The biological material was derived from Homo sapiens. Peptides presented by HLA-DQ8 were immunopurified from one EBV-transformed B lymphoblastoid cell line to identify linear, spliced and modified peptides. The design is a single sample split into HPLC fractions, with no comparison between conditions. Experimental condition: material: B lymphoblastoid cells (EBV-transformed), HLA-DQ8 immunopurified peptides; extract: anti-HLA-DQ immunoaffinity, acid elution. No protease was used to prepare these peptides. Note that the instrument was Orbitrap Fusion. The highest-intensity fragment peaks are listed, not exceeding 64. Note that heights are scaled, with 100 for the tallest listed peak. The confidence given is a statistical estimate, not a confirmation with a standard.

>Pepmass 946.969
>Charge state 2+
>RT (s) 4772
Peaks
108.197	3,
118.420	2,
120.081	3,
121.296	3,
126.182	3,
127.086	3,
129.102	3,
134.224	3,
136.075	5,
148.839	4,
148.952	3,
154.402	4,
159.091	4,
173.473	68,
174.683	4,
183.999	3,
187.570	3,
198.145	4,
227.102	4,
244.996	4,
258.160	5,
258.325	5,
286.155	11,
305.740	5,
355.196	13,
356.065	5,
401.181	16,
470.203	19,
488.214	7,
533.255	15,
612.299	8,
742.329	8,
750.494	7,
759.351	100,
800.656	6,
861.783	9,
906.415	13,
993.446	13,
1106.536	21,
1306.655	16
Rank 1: VWDSVSIISFPEKEQE
Reliability: 0.99
Modifications: none | Chemical formula: C86H129N19O29 | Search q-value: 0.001 | Species: Homo sapiens | Order not fixed by the main ion series: V1-W2, S6-I7, P11-E12, K13-E16
Assigned peaks:
120.081  imm F
159.091  imm W
227.102  int(PE)
258.160  a2
286.155  b2
355.196  int(PEK)
401.181  b3
470.203  b4-H2O
488.214  b4
533.255  y4
612.299  int(PEKEQ)
742.329  y6-NH3
759.351  y6
906.415  y7
993.446  y8
1106.536  y9
1306.655  y11